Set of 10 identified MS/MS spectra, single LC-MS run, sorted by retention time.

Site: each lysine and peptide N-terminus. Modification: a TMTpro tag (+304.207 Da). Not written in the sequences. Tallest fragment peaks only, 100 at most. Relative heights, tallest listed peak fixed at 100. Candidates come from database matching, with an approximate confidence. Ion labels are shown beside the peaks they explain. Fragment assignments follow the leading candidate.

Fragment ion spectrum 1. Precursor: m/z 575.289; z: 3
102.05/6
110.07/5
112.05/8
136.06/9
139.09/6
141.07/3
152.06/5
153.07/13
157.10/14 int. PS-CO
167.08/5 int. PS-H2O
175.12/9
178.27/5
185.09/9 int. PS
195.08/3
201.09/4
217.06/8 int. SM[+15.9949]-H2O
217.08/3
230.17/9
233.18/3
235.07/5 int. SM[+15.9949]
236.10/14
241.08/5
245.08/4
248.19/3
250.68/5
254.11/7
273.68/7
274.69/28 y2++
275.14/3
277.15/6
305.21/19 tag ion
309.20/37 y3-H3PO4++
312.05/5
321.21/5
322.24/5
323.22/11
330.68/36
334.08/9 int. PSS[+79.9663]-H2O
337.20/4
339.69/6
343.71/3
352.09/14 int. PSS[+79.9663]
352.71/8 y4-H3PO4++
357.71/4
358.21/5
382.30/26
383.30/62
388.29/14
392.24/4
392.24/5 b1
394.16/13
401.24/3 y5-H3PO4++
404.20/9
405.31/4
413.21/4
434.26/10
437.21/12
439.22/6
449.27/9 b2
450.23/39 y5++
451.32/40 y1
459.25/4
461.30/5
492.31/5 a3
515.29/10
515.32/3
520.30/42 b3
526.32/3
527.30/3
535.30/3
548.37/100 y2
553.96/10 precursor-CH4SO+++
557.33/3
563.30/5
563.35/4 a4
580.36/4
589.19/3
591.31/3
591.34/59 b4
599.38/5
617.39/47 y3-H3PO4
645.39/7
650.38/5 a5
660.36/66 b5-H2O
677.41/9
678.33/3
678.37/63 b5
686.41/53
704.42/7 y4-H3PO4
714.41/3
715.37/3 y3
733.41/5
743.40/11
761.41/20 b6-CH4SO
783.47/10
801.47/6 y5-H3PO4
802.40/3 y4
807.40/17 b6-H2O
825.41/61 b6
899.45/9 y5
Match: SGAASM[+15.9949]PSS[+79.9663]PK (prob. 99%)
Modifications: oxidation on M6 and phosphorylation on S9
Calculated mass: 1722.8509 Da

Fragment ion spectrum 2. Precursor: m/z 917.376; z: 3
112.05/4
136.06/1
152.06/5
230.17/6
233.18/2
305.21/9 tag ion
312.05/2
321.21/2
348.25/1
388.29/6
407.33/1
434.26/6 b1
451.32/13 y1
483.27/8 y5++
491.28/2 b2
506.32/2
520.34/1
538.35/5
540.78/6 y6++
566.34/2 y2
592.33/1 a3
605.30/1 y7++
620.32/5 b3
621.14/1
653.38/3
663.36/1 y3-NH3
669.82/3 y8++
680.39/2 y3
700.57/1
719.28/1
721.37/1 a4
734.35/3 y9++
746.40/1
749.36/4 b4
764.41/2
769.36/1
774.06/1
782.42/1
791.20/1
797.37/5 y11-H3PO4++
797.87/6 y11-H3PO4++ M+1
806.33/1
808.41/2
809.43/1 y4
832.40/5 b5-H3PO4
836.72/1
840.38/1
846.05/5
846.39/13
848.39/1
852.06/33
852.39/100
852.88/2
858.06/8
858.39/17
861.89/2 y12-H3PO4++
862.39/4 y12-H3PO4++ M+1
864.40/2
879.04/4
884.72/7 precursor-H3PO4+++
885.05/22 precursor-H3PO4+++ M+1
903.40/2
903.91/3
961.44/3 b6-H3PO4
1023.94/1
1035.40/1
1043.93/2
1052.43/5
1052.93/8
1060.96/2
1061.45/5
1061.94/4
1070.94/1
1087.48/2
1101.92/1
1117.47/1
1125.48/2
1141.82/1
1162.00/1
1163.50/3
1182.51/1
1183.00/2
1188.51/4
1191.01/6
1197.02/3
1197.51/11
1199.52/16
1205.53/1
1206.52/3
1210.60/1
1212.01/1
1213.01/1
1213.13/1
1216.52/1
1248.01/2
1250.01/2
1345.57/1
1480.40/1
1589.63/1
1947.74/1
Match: EGEET[+79.9663]EGS[+79.9663]EEEDRENDK (prob. 99%)
Modifications: phosphorylation on T5 and phosphorylation on S8
Calculated mass: 2749.1138 Da

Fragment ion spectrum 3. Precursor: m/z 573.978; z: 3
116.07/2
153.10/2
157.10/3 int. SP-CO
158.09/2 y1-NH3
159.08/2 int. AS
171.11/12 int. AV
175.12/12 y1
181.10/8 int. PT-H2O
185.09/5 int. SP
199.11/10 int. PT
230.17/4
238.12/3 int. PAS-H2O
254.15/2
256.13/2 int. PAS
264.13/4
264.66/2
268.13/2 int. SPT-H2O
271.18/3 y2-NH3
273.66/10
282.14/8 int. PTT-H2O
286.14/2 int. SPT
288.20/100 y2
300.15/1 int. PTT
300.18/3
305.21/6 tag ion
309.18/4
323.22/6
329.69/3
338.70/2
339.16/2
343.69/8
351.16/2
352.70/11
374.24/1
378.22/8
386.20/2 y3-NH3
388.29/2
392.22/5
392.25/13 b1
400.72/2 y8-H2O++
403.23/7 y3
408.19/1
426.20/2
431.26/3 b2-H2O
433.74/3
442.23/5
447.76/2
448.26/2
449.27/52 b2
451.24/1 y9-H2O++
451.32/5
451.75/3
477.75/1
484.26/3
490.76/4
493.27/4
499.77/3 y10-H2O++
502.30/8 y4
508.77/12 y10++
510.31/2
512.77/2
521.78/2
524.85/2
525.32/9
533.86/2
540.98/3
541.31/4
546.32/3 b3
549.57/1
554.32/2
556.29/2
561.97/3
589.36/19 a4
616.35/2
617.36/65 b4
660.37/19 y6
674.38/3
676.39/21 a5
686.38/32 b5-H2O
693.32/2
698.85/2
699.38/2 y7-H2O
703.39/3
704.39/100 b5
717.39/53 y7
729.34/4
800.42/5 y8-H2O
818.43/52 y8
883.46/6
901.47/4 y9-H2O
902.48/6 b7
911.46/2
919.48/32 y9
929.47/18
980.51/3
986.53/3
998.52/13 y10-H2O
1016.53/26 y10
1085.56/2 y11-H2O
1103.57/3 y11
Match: SGPASPTTGSAVDIR (prob. 99%)
Modifications: only the fixed ones
Calculated mass: 1718.9124 Da

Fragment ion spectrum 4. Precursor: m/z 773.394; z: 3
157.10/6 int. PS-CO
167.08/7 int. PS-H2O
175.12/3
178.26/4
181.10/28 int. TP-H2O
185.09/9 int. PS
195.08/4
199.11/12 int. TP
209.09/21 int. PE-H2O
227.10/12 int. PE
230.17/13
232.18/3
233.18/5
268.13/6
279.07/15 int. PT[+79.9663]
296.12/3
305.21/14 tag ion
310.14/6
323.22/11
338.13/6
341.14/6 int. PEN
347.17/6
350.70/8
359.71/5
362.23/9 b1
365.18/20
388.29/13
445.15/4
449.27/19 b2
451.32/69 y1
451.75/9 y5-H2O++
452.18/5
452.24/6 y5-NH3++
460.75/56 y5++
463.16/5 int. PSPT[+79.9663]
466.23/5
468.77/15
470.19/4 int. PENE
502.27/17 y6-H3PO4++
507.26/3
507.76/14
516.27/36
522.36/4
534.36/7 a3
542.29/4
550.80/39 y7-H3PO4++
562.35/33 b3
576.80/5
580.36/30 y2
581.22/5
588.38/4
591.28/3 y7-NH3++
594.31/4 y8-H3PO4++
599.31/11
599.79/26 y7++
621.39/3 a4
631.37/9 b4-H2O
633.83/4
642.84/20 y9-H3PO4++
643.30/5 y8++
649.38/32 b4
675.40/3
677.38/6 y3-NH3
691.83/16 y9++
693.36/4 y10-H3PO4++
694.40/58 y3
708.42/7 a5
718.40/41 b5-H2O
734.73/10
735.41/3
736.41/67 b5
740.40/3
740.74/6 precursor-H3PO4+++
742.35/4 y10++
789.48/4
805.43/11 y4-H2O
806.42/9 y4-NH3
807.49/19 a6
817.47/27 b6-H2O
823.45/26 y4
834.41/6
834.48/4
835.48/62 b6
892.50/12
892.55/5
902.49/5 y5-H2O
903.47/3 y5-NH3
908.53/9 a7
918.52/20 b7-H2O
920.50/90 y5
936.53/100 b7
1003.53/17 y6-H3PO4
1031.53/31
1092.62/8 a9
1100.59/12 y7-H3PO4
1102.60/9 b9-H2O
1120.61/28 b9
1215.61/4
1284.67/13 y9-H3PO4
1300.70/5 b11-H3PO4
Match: GSLSSVTPSPT[+79.9663]PENEK (prob. 99%)
Modifications: phosphorylation on T11
Calculated mass: 2317.1700 Da

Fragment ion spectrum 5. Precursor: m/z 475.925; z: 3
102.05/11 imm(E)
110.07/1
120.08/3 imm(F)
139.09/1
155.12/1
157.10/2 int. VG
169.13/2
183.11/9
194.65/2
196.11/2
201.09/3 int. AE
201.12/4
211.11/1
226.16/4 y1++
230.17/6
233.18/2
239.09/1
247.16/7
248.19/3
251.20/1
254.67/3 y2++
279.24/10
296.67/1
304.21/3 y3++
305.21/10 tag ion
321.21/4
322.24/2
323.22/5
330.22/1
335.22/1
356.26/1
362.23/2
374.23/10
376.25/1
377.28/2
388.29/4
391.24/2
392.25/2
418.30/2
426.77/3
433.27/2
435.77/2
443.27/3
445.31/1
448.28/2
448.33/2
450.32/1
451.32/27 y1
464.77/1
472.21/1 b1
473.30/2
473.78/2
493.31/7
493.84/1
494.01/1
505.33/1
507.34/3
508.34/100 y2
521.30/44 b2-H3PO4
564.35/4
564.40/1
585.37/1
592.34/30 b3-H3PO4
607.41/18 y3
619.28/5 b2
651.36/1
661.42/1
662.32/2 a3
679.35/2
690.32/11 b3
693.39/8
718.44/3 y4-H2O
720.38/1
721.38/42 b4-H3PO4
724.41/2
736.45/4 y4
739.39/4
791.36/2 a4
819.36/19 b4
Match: S[+79.9663]FAEVGK (prob. 98%)
Modifications: phosphorylation on S1
Calculated mass: 1424.7562 Da

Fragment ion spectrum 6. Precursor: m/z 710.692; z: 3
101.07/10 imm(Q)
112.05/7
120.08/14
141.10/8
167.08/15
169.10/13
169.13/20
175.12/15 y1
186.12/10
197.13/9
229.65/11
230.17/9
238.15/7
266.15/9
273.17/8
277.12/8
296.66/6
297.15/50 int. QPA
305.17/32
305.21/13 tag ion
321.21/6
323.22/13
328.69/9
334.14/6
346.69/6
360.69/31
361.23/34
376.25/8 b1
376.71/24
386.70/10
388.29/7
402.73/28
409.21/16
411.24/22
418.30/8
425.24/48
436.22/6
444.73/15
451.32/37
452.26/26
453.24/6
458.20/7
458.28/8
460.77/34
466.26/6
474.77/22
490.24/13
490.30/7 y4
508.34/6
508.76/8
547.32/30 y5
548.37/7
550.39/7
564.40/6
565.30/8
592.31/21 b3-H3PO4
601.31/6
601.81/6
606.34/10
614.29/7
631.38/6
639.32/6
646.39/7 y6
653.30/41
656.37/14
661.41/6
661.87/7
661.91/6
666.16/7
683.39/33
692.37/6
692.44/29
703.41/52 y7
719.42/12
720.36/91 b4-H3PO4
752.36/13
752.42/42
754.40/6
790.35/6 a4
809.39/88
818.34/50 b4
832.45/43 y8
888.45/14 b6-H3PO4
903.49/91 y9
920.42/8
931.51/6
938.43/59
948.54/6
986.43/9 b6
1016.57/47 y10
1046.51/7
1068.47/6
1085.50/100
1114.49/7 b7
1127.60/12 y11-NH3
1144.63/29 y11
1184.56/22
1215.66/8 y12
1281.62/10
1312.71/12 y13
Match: AS[+79.9663]M[+15.9949]QPAQIAEGVGITTR (prob. 99%)
Modifications: phosphorylation on S2 and oxidation on M3
Calculated mass: 2129.0513 Da

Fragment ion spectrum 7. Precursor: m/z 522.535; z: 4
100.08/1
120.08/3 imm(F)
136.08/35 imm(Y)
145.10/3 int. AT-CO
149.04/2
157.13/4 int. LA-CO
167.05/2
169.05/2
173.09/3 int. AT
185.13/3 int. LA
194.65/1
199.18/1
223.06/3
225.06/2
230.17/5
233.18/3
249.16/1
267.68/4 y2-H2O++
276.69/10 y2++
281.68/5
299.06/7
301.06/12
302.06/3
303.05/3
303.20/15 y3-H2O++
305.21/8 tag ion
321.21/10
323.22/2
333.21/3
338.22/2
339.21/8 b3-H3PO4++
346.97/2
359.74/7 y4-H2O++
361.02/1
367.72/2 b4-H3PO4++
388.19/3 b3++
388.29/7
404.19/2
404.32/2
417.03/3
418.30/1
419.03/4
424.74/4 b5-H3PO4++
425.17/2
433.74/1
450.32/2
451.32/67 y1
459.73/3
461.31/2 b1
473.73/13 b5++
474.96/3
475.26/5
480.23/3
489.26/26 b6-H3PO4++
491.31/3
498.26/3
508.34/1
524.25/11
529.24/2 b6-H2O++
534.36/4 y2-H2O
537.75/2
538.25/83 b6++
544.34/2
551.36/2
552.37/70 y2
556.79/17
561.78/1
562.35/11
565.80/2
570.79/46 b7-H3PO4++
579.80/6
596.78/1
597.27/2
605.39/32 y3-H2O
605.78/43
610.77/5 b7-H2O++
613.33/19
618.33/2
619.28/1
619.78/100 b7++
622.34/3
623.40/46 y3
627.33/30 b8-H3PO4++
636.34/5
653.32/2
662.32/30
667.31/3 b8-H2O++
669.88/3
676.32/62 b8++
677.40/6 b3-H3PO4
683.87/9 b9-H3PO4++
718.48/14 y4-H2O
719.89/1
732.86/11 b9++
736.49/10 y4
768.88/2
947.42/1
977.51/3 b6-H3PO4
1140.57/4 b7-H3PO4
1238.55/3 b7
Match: RFS[+79.9663]GNEYILATK (prob. 98%)
Modifications: phosphorylation on S3
Calculated mass: 2086.1109 Da

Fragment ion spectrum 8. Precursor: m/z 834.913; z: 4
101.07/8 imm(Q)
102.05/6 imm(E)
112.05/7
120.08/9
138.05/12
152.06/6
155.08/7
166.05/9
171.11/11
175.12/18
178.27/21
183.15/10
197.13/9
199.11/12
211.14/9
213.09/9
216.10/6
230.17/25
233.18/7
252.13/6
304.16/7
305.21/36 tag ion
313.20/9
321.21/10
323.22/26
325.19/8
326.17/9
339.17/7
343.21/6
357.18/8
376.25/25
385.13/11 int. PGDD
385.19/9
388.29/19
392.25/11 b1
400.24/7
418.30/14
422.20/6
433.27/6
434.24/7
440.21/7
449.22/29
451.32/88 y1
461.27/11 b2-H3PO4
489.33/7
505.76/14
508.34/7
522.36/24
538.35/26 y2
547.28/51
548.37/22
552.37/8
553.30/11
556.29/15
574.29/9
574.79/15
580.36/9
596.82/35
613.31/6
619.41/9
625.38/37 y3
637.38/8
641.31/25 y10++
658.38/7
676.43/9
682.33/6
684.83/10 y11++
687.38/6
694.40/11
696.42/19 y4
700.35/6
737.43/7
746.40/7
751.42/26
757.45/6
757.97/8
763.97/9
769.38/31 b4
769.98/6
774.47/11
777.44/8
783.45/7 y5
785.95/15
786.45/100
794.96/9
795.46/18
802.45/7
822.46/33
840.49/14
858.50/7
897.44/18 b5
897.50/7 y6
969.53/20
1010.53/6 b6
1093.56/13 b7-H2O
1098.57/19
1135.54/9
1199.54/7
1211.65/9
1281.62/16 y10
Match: SS[+79.9663]PLQLTVAVSGDTVESPGDDNSASSK (prob. 98%)
Modifications: phosphorylation on S2
Calculated mass: 3335.6267 Da

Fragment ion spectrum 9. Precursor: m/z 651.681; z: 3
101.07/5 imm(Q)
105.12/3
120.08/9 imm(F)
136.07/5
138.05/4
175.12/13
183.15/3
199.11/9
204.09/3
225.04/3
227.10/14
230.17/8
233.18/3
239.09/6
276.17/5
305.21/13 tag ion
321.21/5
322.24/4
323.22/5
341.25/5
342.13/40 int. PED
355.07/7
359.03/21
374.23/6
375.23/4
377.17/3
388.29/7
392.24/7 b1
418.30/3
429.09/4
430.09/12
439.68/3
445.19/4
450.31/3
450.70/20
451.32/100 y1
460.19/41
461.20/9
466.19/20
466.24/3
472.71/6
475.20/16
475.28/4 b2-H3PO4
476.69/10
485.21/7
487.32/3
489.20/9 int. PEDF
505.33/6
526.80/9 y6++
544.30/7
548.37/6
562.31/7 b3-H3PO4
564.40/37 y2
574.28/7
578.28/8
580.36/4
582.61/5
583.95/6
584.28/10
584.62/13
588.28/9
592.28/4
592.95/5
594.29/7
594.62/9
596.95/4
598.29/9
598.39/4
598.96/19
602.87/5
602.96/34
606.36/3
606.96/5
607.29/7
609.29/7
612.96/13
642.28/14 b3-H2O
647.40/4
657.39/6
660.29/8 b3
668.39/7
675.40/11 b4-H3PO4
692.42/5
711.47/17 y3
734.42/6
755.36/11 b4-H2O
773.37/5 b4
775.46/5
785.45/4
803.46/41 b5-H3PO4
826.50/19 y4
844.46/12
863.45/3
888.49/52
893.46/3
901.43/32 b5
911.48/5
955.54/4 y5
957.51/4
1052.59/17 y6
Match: ST[+79.9663]SLQPEDFIK (prob. 85%); S[+79.9663]TSLQPEDFIK (prob. 5%); STS[+79.9663]LQPEDFIK (prob. 5%)
Modifications: phosphorylation on T2
Calculated mass: 1952.0153 Da

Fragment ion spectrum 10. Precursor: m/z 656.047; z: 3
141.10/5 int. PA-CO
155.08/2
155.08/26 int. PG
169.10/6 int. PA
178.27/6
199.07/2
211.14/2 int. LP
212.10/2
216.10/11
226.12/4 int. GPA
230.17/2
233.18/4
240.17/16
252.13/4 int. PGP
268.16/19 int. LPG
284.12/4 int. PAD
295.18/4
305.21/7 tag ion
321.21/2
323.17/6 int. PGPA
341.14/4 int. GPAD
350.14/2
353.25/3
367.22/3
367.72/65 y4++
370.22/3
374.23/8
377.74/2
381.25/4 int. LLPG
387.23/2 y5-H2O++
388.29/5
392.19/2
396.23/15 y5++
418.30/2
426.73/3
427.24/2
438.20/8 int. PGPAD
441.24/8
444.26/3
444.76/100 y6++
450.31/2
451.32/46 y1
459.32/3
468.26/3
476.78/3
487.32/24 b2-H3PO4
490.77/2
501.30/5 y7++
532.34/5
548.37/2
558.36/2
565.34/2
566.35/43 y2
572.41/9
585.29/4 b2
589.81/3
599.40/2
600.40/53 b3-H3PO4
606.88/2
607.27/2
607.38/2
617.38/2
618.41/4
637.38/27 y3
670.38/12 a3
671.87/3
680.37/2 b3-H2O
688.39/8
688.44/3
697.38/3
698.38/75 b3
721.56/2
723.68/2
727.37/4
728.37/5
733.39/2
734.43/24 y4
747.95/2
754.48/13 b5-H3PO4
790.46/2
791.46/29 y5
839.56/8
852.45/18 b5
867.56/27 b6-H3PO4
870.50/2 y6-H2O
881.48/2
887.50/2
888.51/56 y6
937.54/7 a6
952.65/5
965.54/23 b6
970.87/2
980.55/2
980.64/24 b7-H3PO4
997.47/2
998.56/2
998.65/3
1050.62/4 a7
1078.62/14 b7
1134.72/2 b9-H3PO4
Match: S[+79.9663]LLPGLLPGPADK (prob. 98%)
Modifications: phosphorylation on S1
Calculated mass: 1965.1197 Da

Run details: Proteins were proteolysed with trypsin. Spectra were acquired by HCD fragmentation.